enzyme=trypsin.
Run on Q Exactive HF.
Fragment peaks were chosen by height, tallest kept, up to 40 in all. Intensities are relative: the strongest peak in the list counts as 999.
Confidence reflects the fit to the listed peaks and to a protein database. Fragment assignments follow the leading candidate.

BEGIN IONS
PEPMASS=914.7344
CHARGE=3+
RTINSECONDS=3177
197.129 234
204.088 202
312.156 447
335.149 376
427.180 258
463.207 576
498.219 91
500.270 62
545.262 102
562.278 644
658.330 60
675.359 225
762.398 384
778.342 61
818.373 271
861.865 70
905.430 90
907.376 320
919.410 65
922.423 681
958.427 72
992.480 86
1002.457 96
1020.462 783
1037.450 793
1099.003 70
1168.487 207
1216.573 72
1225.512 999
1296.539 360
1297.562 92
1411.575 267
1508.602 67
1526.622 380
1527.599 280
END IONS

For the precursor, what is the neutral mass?
Taking the proton mass 1.00728 off the m/z and then multiplying by 3 gives 2741.181 Da.

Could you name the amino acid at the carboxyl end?
Arginine, symbol R.

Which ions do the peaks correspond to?
197.129	int. PV
312.156	int. PVD
335.149	y2
427.180	int. PVDN(deam)
463.207	y3
498.219	int. PVDN(deam)A
500.270	int. KEEI
562.278	y4
658.330	y5-NH3
675.359	y5
762.398	y6
778.342	b7
861.865	y15 2+
907.376	b8
922.423	y7
1002.457	b9-H2O
1020.462	b9
1037.450	y8
1168.487	y9
1216.573	b11
1225.512	y10
1296.539	y11
1411.575	y12
1508.602	y13-H2O

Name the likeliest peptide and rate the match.
TTC(cam)GTKEEIPVDN(deam)AGMDC(cam)SIVQC(cam)R
Probability: 98%

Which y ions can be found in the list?
y2, y3, y4, y5, y6, y7, y8, y9, y10, y11, y12 and y15.

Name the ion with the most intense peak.
The ion observed at m/z 1225.512 is y10. It represents the last 10 residues (GMDCSIVQCR), charge 1+.

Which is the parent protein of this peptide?
Uncharacterized protein (DPMN_108189, A0A9D4QKP6), residues 826 to 849.

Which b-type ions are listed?
b7, b8, b9 and b11.